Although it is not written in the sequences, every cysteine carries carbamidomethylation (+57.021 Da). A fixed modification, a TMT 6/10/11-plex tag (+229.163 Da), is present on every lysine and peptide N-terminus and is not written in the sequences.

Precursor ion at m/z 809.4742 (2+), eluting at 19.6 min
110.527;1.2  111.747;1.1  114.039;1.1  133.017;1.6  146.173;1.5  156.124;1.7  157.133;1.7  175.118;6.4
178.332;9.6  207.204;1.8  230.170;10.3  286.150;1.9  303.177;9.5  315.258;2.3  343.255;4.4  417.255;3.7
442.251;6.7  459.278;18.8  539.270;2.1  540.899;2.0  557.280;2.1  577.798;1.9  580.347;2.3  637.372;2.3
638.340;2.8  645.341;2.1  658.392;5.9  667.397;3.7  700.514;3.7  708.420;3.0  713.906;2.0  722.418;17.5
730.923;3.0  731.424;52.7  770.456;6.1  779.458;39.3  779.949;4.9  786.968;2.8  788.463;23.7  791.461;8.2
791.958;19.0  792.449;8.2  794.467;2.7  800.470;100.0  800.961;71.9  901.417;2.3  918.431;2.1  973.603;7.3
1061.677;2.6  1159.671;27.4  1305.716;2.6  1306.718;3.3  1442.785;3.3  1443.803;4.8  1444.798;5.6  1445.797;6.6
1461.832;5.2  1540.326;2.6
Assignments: 175.118 (y1); 303.177 (y2); 459.278 (y3); 645.341 (y5); 918.431 (y8); 638.340 (y9²⁺); 343.255 (b1); 700.514 (b2); 973.603 (b5); 1159.671 (b7); 580.347 (b7²⁺); 658.392 (b8²⁺); 722.418 (b9²⁺); 286.150 (y2-NH3); 442.251 (y3-NH3); 557.280 (y4-NH3); 901.417 (y8-NH3); 713.906 (b9-NH3²⁺); 315.258 (a1); 800.470 (precursor-H2O²⁺); 800.961 (precursor-NH3²⁺); 230.170 (tag ion)
Top candidate: IKGSEADRQR
Estimated confidence: 99%
Monoisotopic mass: 1616.9364 Da
Mass error: -1.6 ppm
Matched intensity: 56%
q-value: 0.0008
Protein: Methionine--tRNA ligase, cytoplasmic (MARS1, P56192)
Residues: 728-737
Taxon: Homo sapiens
Stretches of unproven order: G3-E5, A6-D7

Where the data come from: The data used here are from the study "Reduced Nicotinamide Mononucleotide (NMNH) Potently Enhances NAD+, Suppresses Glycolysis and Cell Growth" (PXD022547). Sampled organism(s): Homo sapiens. Conditions of this sample: material: cultured cells. Protease: trypsin. Fragmentation was carried out by HCD, with Orbitrap Fusion Lumos as the instrument.